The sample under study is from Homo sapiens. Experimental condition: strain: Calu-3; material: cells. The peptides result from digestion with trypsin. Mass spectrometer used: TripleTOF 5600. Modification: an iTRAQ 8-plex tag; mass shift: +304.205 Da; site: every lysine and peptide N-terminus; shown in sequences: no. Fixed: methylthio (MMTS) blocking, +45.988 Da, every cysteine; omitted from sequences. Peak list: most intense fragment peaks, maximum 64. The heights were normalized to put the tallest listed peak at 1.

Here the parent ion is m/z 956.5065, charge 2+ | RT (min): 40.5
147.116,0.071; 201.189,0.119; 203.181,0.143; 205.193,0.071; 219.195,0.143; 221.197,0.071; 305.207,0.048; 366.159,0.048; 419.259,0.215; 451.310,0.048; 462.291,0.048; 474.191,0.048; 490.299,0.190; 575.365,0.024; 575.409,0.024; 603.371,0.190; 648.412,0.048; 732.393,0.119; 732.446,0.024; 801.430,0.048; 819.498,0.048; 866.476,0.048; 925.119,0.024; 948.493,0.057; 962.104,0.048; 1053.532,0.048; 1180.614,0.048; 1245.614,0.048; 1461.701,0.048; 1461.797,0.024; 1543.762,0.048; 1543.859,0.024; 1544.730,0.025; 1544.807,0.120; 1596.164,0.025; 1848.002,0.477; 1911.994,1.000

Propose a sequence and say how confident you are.
NALESYAFNM(ox)K
Confidence: 0.99
Could also be: none in contention

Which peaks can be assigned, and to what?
[(419.26, "b1"), (490.30, "b2"), (603.37, "b3"), (451.31, "y1"), (462.29, "a2"), (801.43, "b5-H2O"), (1053.53, "b7"), (1180.61, "y7"), (1461.70, "b10")]

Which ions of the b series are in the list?
b1, b2, b3, b7 and b10.

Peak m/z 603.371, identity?
m/z: 603.371 | Ion: b3 | Description: the first 3 residues (NAL), charge 1+

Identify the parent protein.
Heat shock 70 kDa protein 1-like (HSPA1L, P34931), residues 542 to 552; it is shared, with other genes numbering 1.